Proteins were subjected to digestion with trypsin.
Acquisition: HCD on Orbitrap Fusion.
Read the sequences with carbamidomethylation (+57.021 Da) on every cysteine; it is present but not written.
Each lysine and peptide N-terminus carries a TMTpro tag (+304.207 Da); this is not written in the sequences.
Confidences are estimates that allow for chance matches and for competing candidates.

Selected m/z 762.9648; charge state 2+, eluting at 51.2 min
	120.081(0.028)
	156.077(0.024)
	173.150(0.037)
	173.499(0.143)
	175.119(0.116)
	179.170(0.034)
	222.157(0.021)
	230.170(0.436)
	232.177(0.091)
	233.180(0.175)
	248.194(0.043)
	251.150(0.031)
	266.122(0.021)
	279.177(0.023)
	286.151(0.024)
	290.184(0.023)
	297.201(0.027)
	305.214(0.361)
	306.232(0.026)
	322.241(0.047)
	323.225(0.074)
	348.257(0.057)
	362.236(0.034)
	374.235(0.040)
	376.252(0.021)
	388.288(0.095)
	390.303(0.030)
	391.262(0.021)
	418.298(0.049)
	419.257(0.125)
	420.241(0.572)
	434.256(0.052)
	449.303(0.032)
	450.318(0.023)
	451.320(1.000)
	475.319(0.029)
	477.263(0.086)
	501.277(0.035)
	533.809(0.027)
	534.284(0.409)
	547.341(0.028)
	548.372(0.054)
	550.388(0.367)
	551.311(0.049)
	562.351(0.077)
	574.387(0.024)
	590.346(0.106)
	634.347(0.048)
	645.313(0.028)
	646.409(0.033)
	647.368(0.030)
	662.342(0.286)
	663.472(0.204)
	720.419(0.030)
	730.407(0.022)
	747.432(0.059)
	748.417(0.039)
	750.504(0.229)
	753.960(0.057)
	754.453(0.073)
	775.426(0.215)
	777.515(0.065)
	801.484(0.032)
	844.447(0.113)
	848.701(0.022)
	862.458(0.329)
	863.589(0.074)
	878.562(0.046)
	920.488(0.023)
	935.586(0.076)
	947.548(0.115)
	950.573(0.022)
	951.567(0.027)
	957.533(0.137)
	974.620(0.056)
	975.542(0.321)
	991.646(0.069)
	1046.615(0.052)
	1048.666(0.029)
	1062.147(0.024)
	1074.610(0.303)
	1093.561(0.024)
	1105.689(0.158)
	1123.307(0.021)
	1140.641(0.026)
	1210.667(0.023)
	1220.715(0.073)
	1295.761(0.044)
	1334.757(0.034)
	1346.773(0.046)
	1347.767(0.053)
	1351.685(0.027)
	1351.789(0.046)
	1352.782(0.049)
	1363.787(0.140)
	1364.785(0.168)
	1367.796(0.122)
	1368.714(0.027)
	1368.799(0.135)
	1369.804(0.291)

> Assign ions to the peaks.
intact tag (305.214), a1 (391.262), b1 (419.257), y1 (451.320), b2 (534.284), y2 (550.388), a3 (634.347), b3-NH3 (645.313), b3 (662.342), y3 (663.472), a4 (747.432), y4 (750.504), p-H2O++ (753.960), p-NH3++ (754.453), b4 (775.426), b5-H2O (844.447), b5 (862.458), y5 (863.589), a6 (947.548), b6-H2O (957.533), y6-NH3 (974.620), b6 (975.542), y6 (991.646), a7 (1046.615), b7 (1074.610)

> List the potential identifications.
  NDQLSLVK (confidence 99%)

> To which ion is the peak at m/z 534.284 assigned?
m/z 534.284 is identified as b2, representing the first 2 residues (ND), charge 1+.

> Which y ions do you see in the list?
y1, y2, y3, y4, y5 and y6.